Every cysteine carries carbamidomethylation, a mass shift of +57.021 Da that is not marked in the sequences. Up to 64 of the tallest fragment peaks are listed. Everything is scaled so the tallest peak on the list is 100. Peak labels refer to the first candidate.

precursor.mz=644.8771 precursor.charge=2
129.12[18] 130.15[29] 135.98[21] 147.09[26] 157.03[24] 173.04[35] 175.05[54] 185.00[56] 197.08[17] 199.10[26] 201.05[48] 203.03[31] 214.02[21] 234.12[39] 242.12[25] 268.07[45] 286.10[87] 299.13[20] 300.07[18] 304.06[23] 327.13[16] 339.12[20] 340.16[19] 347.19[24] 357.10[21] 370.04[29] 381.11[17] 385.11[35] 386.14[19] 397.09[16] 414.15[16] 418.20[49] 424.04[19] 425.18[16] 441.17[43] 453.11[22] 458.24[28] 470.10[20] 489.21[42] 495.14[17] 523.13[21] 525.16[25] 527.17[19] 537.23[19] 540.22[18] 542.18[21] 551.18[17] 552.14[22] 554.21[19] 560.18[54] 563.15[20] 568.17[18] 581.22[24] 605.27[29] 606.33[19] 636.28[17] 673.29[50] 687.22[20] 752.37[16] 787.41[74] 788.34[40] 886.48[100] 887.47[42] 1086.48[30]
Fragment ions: [(147.09, "y1+ +K"), (234.12, "y2+ +S"), (347.19, "y3+ +L"), (418.20, "y4+ +A"), (489.21, "y5+ +A"), (560.18, "y6+ +A"), (673.29, "y7+ +L"), (787.41, "y8+ +N"), (886.48, "y9+ +V"), (1086.48, "y11+ +TV"), (203.03, "b2+ +TT"), (304.06, "b3+ +T"), (129.12, "y1-H2O+"), (185.00, "b2-H2O+"), (286.10, "b3-H2O+"), (385.11, "b4-H2O+"), (175.05, "a2+"), (788.34, "y8+ iso1"), (887.47, "y9+ iso1")]
Peptide call: TTTVVNLAAALSK
Reliability: 0.99
Molecular formula: C56H101N15O19 | Precursor error: -0.1 ppm | Source protein: Cobyrinic acid a,c-diamide synthase (Tery_0143, Q11A36) | Protein's organism: Trichodesmium erythraeum | Measured neutral mass: 1287.740 Da

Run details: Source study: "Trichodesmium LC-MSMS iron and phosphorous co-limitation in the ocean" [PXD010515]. Sample organism: Trichodesmium erythraeum IMS101. Recorded for this sample: strain: IMS101. Protease used: trypsin. The instrument used was Orbitrap Fusion. Fragment masses are of low resolution, good to about 0.5 m/z.